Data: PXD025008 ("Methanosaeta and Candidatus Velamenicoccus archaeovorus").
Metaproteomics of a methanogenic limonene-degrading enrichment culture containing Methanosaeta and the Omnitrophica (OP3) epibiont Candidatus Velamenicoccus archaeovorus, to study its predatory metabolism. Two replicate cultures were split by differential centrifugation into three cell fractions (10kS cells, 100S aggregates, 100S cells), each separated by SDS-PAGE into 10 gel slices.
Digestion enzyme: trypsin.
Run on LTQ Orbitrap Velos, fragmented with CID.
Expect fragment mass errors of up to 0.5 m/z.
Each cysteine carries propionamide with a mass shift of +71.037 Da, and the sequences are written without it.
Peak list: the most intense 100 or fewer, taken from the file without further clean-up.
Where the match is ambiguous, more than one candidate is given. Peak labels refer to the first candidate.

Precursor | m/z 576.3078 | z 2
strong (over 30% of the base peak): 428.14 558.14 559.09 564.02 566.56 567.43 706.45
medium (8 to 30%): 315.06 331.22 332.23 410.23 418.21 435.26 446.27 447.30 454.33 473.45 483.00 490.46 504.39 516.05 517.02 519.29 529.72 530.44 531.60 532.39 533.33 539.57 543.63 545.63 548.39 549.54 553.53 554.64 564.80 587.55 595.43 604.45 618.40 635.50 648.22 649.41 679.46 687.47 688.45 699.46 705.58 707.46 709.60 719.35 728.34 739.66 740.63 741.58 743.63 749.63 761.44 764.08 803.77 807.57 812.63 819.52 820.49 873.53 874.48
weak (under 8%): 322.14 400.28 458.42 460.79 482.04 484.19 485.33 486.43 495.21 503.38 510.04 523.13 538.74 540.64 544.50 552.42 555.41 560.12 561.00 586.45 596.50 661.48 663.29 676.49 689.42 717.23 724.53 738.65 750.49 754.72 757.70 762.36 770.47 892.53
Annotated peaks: 322.14 (y2) | 435.26 (y3) | 548.39 (y4) | 649.41 (y5) | 706.45 (y6) | 819.52 (y7) | 460.79 (y8 2+) | 446.27 (b5) | 503.38 (b6) | 567.43 (precursor-H2O 2+) | 707.46 (y6 13C) | 820.49 (y7 13C)
Match: SGSTIGTLLM(+15.99)R, very strong
Modified residues: oxidation on M10
Molecular formula: C47H86N14O17S
Share of listed intensity explained: 23%
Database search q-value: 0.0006
Precursor neutral mass: 1150.601 Da
Residues whose order the peaks leave open: S1-S3, M10-R11